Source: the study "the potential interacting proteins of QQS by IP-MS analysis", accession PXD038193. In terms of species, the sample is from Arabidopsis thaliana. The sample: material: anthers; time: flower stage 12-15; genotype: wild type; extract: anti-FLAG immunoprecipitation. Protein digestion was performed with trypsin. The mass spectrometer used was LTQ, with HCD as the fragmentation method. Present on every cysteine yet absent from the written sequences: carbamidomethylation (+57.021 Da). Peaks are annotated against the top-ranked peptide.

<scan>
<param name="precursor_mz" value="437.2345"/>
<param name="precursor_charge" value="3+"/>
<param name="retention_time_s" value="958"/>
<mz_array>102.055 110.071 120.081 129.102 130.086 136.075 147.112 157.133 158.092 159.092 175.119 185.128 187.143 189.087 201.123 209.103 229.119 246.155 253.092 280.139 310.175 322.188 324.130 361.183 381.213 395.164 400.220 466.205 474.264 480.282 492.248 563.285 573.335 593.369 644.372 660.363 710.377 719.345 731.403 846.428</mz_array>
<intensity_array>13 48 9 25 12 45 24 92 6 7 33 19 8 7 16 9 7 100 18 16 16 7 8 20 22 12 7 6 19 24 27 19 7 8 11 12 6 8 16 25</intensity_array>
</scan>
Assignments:
  175.119 y1 +R
  246.155 y2 +A
  361.183 y3 +D
  474.264 y4 +I
  573.335 y5 +V
  660.363 y6 +S
  731.403 y7 +A
  846.428 y8 +D
  492.248 y9(2+) +H
  563.285 y11(2+) +AA
  185.128 b2 +AI
  158.092 y1-17
  719.345 b8-18
  157.133 a2
  201.123 ID-28 internal
  209.103 AH internal
  229.119 ID internal
  253.092 HD internal
  280.139 AAH internal
  324.130 AHD internal
  395.164 AAHD internal
  110.071 Imm-H
Proposed peptide: AIAAHDASVIDAR, probability 0.99
Formula: C55H92N18O19 | Theoretical neutral mass: 1308.6786 Da | Precursor error: +2.3 ppm | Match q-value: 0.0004